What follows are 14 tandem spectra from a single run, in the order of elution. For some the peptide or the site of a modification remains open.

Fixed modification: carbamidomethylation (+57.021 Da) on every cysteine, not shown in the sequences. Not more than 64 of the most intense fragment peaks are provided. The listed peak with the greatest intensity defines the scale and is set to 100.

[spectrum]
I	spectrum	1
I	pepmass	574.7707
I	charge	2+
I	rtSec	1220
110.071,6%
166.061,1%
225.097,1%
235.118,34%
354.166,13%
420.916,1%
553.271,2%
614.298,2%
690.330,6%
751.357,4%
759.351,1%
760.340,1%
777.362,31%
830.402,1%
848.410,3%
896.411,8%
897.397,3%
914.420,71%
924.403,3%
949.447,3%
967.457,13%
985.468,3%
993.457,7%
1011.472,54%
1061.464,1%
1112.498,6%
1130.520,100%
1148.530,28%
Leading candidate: HPHSHSQRY, firm
Mods: none; Mass error: -0.3 ppm; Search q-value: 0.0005; Observed mass: 1147.527 Da
What each peak is: [(553.271, "y4"), (690.330, "y5"), (777.362, "y6"), (914.420, "y7"), (1011.472, "y8"), (235.118, "b2"), (967.457, "b8"), (759.351, "y6-18"), (760.340, "y6-17"), (896.411, "y7-18"), (897.397, "y7-17"), (993.457, "y8-18"), (354.166, "b3-18"), (949.447, "b8-18"), (1148.530, "precursor"), (225.097, "int HS"), (110.071, "Imm-H")]

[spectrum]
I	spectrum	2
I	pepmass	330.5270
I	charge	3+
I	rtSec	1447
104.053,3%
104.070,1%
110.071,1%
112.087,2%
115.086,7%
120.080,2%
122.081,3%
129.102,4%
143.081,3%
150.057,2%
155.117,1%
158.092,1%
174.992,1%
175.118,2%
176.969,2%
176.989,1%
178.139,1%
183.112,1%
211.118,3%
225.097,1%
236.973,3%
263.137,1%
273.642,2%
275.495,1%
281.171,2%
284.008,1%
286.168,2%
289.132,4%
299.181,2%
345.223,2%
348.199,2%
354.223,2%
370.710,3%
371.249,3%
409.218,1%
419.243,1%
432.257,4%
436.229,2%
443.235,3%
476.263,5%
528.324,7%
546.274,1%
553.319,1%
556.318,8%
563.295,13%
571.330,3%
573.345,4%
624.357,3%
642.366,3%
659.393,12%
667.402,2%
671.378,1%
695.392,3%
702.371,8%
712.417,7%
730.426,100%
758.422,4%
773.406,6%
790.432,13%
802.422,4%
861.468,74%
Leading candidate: KAARSGLRM, firm
Mods: none; Mass error: -0.9 ppm; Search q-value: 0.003; Observed mass: 988.559 Da
What each peak is: [(150.057, "y1"), (419.243, "y3"), (476.263, "y4"), (563.295, "y5"), (790.432, "y7"), (861.468, "y8"), (571.330, "b6"), (286.168, "b6^2"), (289.132, "y2-17"), (702.371, "y6-17"), (773.406, "y7-17"), (183.112, "b2-17"), (553.319, "b6-18"), (299.181, "int AAR"), (104.053, "Imm-M"), (112.087, "Imm-R-17")]

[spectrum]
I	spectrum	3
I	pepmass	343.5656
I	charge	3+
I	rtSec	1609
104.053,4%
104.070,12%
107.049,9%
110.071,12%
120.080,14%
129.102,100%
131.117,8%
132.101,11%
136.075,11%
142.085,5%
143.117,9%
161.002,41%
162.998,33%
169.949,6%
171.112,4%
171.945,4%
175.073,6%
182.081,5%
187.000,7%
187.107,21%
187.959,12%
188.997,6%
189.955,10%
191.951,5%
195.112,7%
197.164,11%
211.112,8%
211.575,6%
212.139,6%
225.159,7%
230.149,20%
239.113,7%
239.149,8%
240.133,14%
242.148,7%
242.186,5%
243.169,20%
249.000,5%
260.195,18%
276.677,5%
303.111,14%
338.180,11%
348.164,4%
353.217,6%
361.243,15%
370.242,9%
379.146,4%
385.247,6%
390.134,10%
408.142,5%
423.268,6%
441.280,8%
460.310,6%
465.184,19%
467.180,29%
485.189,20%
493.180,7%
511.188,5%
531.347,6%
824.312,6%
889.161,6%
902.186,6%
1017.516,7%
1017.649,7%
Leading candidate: KLQKAVTKL, firm
Mods: none; Mass error: -0.4 ppm; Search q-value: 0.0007; Observed mass: 1027.675 Da
What each peak is: [(132.101, "y1"), (260.195, "y2"), (361.243, "y3"), (460.310, "y4"), (531.347, "y5"), (242.186, "b2"), (370.242, "b3"), (385.247, "b7^2"), (243.169, "y2-17"), (225.159, "b2-17"), (353.217, "b3-17"), (276.677, "b5-17^2")]

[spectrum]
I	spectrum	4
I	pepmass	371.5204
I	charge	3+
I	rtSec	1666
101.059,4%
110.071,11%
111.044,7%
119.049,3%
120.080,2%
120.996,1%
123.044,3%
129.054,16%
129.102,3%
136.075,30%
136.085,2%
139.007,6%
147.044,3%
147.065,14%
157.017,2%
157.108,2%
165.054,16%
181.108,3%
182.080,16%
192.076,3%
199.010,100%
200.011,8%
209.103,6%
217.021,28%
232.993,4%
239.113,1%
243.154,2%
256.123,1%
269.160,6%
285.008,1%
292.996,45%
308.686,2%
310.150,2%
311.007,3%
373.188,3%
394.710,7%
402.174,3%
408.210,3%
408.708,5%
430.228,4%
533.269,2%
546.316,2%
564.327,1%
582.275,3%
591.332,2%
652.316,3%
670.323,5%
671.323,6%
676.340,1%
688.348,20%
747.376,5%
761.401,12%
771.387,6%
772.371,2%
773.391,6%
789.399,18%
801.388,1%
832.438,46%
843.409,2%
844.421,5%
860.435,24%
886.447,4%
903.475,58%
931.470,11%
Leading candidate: RPYRDTAAY, firm
Mods: none; Mass error: -1.5 ppm; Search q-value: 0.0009; Observed mass: 1111.539 Da
What each peak is: [(182.080, "y1"), (688.348, "b5"), (789.399, "b6"), (860.435, "b7"), (931.470, "b8"), (671.323, "b5-17"), (771.387, "b6-18"), (772.371, "b6-17"), (843.409, "b7-17"), (761.401, "a6"), (832.438, "a7"), (903.475, "a8"), (136.075, "Imm-Y")]

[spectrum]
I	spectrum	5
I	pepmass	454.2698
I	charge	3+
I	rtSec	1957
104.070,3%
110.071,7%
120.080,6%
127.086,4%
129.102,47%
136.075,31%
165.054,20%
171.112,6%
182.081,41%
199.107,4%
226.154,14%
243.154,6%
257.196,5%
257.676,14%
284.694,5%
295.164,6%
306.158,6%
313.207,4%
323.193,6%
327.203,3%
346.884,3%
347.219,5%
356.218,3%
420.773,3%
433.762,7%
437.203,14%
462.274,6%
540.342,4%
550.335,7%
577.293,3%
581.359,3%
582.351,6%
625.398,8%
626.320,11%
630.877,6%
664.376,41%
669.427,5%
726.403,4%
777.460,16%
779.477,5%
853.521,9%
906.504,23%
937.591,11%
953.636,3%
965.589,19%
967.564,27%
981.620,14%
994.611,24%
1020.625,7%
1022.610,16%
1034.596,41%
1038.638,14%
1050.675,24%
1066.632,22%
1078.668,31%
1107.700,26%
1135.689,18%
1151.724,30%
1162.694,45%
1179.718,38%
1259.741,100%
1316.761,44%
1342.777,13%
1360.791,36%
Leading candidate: TPKKEINRVLY, firm
Mods: none; Mass error: +0.1 ppm; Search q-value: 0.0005; Observed mass: 1359.788 Da
What each peak is: [(182.081, "y1"), (295.164, "y2"), (550.335, "y4"), (664.376, "y5"), (777.460, "y6"), (906.504, "y7"), (1034.596, "y8"), (1162.694, "y9"), (1259.741, "y10"), (199.107, "b2"), (327.203, "b3"), (967.564, "b8"), (1066.632, "b9"), (1179.718, "b10"), (581.359, "b10-18^2"), (171.112, "a2"), (1038.638, "a9"), (1151.724, "a10"), (1360.791, "precursor"), (226.154, "int PK"), (257.196, "int KK"), (136.075, "Imm-Y")]

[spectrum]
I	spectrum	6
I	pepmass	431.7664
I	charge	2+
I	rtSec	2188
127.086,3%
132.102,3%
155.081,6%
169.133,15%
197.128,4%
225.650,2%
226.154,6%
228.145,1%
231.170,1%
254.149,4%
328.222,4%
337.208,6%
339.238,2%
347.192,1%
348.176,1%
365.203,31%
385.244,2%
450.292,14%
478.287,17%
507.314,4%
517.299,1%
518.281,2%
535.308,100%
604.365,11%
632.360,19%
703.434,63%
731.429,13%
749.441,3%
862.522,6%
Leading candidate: RAHIGPVL, firm
Mods: none; Mass error: -0.3 ppm; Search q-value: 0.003; Observed mass: 861.518 Da
What each peak is: [(132.102, "y1"), (231.170, "y2"), (328.222, "y3"), (385.244, "y4"), (228.145, "b2"), (365.203, "b3"), (478.287, "b4"), (535.308, "b5"), (632.360, "b6"), (731.429, "b7"), (347.192, "b3-18"), (348.176, "b3-17"), (517.299, "b5-18"), (518.281, "b5-17"), (337.208, "a3"), (450.292, "a4"), (507.314, "a5"), (604.365, "a6"), (703.434, "a7"), (862.522, "precursor"), (127.086, "int GP-28"), (155.081, "int GP"), (169.133, "int PV-28"), (197.128, "int PV"), (254.149, "int GPV")]

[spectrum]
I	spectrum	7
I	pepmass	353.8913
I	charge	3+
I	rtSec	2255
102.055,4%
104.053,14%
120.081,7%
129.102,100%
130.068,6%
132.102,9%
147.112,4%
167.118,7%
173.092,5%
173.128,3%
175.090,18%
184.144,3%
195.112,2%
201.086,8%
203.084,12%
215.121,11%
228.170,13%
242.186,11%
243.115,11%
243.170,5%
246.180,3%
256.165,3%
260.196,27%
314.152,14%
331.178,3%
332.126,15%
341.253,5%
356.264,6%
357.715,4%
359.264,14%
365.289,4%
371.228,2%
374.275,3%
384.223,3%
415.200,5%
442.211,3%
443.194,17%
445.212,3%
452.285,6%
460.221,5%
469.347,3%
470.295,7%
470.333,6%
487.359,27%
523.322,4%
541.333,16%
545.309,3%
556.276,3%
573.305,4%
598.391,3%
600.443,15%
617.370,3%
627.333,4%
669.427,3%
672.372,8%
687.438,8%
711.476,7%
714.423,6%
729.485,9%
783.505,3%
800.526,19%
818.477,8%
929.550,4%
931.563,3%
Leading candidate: KMAEIKVKL, firm
Mods: none; Mass error: -0.1 ppm; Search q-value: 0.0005; Observed mass: 1058.652 Da
What each peak is: [(132.102, "y1"), (260.196, "y2"), (359.264, "y3"), (487.359, "y4"), (600.443, "y5"), (729.485, "y6"), (800.526, "y7"), (931.563, "y8"), (331.178, "b3"), (460.221, "b4"), (573.305, "b5"), (242.186, "y2-18"), (243.170, "y2-17"), (341.253, "y3-18"), (469.347, "y4-18"), (470.333, "y4-17"), (711.476, "y6-18"), (243.115, "b2-17"), (314.152, "b3-17"), (442.211, "b4-18"), (443.194, "b4-17"), (556.276, "b5-17"), (545.309, "a5"), (332.126, "int MAE"), (356.264, "int KVK"), (371.228, "int EIK"), (445.212, "int MAEI"), (470.295, "int EIKV"), (102.055, "Imm-E"), (104.053, "Imm-M")]

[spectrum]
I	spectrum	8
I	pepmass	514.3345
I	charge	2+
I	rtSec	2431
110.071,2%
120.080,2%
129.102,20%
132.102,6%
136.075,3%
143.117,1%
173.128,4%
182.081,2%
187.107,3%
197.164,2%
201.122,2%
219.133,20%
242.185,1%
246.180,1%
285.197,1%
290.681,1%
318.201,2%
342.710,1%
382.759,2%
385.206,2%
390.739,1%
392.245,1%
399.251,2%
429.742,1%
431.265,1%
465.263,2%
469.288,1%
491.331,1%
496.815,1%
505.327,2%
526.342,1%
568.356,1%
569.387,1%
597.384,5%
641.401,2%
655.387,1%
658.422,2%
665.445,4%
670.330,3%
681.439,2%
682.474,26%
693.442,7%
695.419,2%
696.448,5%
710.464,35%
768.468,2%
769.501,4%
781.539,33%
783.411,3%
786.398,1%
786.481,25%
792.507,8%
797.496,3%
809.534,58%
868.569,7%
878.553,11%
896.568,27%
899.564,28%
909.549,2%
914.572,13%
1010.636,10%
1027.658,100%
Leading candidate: KLQRAIVSI, firm
Mods: none; Mass error: -0.5 ppm; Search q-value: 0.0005; Observed mass: 1026.654 Da
What each peak is: [(132.102, "y1"), (219.133, "y2"), (318.201, "y3"), (658.422, "y6"), (786.481, "y7"), (899.564, "y8"), (242.185, "b2"), (526.342, "b4"), (597.384, "b5"), (710.464, "b6"), (809.534, "b7"), (896.568, "b8"), (201.122, "y2-18"), (641.401, "y6-17"), (768.468, "y7-18"), (290.681, "b5-17^2"), (693.442, "b6-17"), (792.507, "b7-17"), (878.553, "b8-18"), (569.387, "a5"), (682.474, "a6"), (781.539, "a7"), (868.569, "a8"), (505.327, "precursor-18^2"), (1027.658, "precursor"), (187.107, "int VS"), (469.288, "int LQRA")]

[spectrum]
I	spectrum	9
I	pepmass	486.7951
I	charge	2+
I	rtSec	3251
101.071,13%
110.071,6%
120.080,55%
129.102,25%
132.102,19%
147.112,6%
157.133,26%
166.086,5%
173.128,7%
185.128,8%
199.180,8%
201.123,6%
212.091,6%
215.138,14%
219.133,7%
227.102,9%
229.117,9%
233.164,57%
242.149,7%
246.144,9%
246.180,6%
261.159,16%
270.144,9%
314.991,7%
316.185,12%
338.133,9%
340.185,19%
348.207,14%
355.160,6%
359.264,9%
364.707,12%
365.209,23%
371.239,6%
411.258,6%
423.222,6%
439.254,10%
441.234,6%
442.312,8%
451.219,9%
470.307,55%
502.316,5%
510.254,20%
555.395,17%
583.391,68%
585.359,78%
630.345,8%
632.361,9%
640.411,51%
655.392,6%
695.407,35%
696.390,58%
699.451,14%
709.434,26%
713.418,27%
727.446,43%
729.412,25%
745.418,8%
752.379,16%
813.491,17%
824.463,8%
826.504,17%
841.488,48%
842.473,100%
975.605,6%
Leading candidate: TLRVLSGDL-[Amidated], fair; else TLRVLGSDL-[Amidated], speculative
Two adjacent residues could be the other way round.
Observed mass: 971.576 Da
What each peak is for the first candidate: [(246.144, "y2"), (215.138, "b2"), (371.239, "b3"), (470.307, "b4"), (583.391, "b5"), (727.446, "b7"), (842.473, "b8"), (709.434, "b7-18"), (824.463, "b8-18"), (442.312, "a4"), (555.395, "a5"), (699.451, "a7")]

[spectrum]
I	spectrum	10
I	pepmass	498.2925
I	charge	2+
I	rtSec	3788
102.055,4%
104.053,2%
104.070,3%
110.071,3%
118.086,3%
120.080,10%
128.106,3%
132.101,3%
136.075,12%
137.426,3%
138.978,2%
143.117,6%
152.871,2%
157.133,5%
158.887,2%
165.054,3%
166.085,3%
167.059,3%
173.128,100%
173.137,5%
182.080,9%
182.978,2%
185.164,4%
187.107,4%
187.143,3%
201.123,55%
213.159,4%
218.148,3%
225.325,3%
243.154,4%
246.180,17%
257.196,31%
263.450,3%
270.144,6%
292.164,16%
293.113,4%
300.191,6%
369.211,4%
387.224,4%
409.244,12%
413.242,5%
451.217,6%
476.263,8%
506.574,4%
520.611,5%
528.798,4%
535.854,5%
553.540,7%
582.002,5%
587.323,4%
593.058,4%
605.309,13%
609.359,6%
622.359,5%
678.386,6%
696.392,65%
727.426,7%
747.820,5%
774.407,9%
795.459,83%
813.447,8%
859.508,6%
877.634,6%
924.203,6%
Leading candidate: SLVSSLYKV, firm
Mods: none; Mass error: +0.6 ppm; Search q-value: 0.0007; Observed mass: 994.570 Da
What each peak is: [(118.086, "y1"), (246.180, "y2"), (409.244, "y3"), (609.359, "y5"), (696.392, "y6"), (795.459, "y7"), (201.123, "b2"), (300.191, "b3"), (387.224, "b4"), (678.386, "y6-18"), (369.211, "b4-18"), (173.128, "a2"), (185.164, "int LV-28"), (187.107, "int VS"), (213.159, "int LV"), (292.164, "int YK"), (451.217, "int SSLY"), (136.075, "Imm-Y")]

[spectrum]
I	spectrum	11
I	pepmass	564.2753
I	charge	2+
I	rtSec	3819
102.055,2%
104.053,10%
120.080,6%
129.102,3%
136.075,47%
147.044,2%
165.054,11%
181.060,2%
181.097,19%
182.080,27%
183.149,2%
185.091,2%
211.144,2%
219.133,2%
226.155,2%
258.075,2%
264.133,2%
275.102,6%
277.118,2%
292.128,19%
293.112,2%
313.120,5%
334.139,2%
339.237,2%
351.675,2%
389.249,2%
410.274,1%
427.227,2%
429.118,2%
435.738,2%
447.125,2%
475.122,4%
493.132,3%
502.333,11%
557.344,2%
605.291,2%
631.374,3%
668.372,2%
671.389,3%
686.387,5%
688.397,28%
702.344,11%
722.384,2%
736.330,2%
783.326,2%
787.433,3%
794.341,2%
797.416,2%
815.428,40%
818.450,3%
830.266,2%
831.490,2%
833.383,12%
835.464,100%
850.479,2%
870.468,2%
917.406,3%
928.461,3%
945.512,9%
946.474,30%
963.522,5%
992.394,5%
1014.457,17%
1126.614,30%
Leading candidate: LPKAFEEMY, firm
Mods: none; Mass error: -0.7 ppm; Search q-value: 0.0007; Observed mass: 1126.536 Da
What each peak is: [(182.080, "y1"), (313.120, "y2"), (917.406, "y7"), (1014.457, "y8"), (211.144, "b2"), (339.237, "b3"), (410.274, "b4"), (557.344, "b5"), (686.387, "b6"), (815.428, "b7"), (946.474, "b8"), (668.372, "b6-18"), (797.416, "b7-18"), (928.461, "b8-18"), (183.149, "a2"), (787.433, "a7"), (702.344, "int PKAFEE"), (102.055, "Imm-E"), (104.053, "Imm-M"), (120.080, "Imm-F"), (136.075, "Imm-Y")]

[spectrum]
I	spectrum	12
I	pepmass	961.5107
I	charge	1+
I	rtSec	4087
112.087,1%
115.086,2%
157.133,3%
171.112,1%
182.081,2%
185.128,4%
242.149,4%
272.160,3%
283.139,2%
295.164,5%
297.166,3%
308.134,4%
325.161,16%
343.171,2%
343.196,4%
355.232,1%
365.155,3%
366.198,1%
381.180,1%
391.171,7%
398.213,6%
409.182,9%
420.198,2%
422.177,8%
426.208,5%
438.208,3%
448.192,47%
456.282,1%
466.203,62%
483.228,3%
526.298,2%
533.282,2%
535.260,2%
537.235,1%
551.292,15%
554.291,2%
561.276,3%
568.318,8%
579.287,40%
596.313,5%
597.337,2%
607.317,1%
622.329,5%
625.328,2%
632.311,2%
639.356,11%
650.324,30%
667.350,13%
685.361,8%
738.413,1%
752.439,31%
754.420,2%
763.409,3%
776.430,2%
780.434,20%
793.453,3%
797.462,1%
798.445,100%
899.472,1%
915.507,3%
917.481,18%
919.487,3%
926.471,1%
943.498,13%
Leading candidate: [Gln->pyro-Glu]-QGRTGLALY, firm
Mods: cyclisation to pyroglutamate on the N-terminus; Mass error: +0.6 ppm; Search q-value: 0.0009; Observed mass: 960.503 Da
What each peak is: [(182.081, "y1"), (295.164, "y2"), (366.198, "y3"), (793.453, "y7"), (325.161, "b3"), (426.208, "b4"), (483.228, "b5"), (596.313, "b6"), (667.350, "b7"), (780.434, "b8"), (776.430, "y7-17"), (409.182, "b4-17"), (466.203, "b5-17"), (579.287, "b6-17"), (650.324, "b7-17"), (763.409, "b8-17"), (297.166, "a3"), (398.213, "a4"), (568.318, "a6"), (639.356, "a7"), (752.439, "a8"), (943.498, "precursor-18"), (157.133, "int LA-28"), (171.112, "int GL"), (185.128, "int LA"), (242.149, "int GLA"), (272.160, "int TGL"), (343.196, "int TGLA"), (355.232, "int GLAL"), (112.087, "Imm-R-17")]

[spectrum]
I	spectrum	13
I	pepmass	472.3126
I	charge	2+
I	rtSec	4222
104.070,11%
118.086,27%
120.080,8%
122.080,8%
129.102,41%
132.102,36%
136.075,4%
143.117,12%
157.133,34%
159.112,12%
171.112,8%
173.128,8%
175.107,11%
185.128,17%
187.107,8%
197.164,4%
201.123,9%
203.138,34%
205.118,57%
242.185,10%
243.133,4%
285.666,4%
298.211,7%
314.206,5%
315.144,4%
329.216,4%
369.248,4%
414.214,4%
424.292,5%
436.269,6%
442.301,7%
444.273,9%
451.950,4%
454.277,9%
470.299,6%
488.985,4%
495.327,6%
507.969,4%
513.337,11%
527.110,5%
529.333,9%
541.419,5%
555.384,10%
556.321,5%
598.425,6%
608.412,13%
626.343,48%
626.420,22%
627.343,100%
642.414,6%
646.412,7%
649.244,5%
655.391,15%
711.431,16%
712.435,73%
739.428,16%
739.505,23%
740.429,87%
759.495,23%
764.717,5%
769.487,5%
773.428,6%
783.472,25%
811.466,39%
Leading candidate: ALLKSLISV, firm
Mods: none; Mass error: -0.8 ppm; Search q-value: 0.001; Observed mass: 942.611 Da
What each peak is: [(118.086, "y1"), (205.118, "y2"), (646.412, "y6"), (759.495, "y7"), (185.128, "b2"), (298.211, "b3"), (513.337, "b5"), (626.420, "b6"), (739.505, "b7"), (187.107, "y2-18"), (495.327, "b5-18"), (608.412, "b6-18"), (157.133, "a2"), (598.425, "a6"), (314.206, "int SLI"), (329.216, "int LKS"), (442.301, "int LLKS")]

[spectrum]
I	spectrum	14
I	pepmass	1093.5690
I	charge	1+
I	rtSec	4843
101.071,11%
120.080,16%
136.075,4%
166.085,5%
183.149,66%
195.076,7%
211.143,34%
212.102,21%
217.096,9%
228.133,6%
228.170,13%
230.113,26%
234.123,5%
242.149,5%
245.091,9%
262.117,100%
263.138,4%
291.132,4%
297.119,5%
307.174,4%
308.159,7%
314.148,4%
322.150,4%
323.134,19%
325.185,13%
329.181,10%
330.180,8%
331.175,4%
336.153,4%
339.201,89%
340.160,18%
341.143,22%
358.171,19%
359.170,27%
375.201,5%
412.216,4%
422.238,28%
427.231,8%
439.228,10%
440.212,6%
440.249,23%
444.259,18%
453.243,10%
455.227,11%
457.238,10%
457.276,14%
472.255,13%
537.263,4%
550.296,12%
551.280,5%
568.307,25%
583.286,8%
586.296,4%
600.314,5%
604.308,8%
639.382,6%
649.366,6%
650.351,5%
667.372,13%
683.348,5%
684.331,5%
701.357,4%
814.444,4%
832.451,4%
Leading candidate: FNPIQTQVF, firm
Mods: none; Mass error: +1.2 ppm; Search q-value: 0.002; Observed mass: 1092.562 Da
What each peak is: [(166.085, "y1"), (832.451, "y7"), (262.117, "b2"), (359.170, "b3"), (472.255, "b4"), (600.314, "b5"), (701.357, "b6"), (375.201, "y3-18"), (604.308, "y5-18"), (814.444, "y7-18"), (455.227, "b4-17"), (583.286, "b5-17"), (683.348, "b6-18"), (684.331, "b6-17"), (234.123, "a2"), (331.175, "a3"), (444.259, "a4"), (325.185, "int NPI"), (329.181, "int TQV"), (339.201, "int PIQ"), (340.160, "int QTQ-18"), (358.171, "int QTQ"), (440.249, "int PIQT"), (453.243, "int NPIQ"), (457.238, "int QTQV"), (568.307, "int PIQTQ"), (667.372, "int PIQTQV"), (101.071, "Imm-Q"), (120.080, "Imm-F")]

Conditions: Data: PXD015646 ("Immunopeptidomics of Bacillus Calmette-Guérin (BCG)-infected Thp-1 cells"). Sample details: organism: Homo sapiens infected with Mycobacterium bovis BCG; strain: THP-1; material: macrophage-like cells (PMA-differentiated); treatment: infection with BCG-GFP; extract: HLA class I-bound peptides (W6/32 immunoprecipitation); fraction: pooled odd HPLC fractions. The experiment did not involve protease digestion of the sample. The mass spectrometer was Orbitrap Fusion Lumos.